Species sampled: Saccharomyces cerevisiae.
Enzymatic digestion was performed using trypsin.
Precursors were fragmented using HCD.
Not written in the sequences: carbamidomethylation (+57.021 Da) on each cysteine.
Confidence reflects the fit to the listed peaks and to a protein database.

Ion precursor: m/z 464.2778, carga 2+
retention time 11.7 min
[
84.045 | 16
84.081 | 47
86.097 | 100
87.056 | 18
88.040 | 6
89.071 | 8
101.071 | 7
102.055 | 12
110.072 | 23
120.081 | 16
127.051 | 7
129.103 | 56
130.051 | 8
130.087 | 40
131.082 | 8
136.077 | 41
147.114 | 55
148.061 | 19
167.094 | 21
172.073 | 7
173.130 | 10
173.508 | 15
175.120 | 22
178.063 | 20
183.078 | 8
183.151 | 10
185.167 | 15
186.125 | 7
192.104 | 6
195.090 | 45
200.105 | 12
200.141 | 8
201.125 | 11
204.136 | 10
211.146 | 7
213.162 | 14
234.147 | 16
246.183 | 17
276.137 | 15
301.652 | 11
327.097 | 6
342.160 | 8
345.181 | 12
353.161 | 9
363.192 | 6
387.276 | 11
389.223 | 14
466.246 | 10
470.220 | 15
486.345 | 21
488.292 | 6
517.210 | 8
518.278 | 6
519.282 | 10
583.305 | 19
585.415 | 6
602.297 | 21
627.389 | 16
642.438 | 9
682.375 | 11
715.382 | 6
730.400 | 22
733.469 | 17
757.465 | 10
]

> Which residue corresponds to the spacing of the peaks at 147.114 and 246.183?
The step is 99.069; valine (V) has residue mass 99.068 and matches it.

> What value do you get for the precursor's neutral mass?
926.541 Da, i.e. (m/z − 1.00728) × 2.

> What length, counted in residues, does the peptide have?
8 residues in total.

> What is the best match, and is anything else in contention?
{"GHFQLVVK": 0.99}

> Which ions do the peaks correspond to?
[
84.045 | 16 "imm. Q-NH3"
84.081 | 47 "imm. K-NH3"
86.097 | 100 "imm. L/I"
87.056 | 18 "none"
88.040 | 6 "none"
89.071 | 8 "none"
101.071 | 7 "imm. Q"
102.055 | 12 "none"
110.072 | 23 "imm. H"
120.081 | 16 "imm. F"
127.051 | 7 "none"
129.103 | 56 "y1-H2O"
130.051 | 8 "none"
130.087 | 40 "y1-NH3"
131.082 | 8 "none"
136.077 | 41 "none"
147.114 | 55 "y1"
148.061 | 19 "none"
167.094 | 21 "a2"
172.073 | 7 "none"
173.130 | 10 "none"
173.508 | 15 "none"
175.120 | 22 "none"
178.063 | 20 "none"
183.078 | 8 "none"
183.151 | 10 "none"
185.167 | 15 "none"
186.125 | 7 "none"
192.104 | 6 "none"
195.090 | 45 "b2"
200.105 | 12 "none"
200.141 | 8 "none"
201.125 | 11 "none"
204.136 | 10 "none"
211.146 | 7 "none"
213.162 | 14 "none"
234.147 | 16 "none"
246.183 | 17 "y2"
276.137 | 15 "none"
301.652 | 11 "none"
327.097 | 6 "none"
342.160 | 8 "b3"
345.181 | 12 "none"
353.161 | 9 "none"
363.192 | 6 "none"
387.276 | 11 "none"
389.223 | 14 "internal FQL"
466.246 | 10 "none"
470.220 | 15 "b4"
486.345 | 21 "none"
488.292 | 6 "internal FQLV"
517.210 | 8 "none"
518.278 | 6 "none"
519.282 | 10 "none"
583.305 | 19 "b5"
585.415 | 6 "none"
602.297 | 21 "none"
627.389 | 16 "none"
642.438 | 9 "none"
682.375 | 11 "b6"
715.382 | 6 "none"
730.400 | 22 "none"
733.469 | 17 "y6"
757.465 | 10 "none"
]

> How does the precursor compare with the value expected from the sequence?
The expected m/z is 464.2742, making the error +7.8 ppm.

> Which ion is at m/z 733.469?
That peak, m/z 733.469, is y6: the last 6 residues (FQLVVK), charge 1+.

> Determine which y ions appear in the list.
y1, y2 and y6.

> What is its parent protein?
NADH-cytochrome b5 reductase 2 (MCR1, P36060), residues 116 to 123.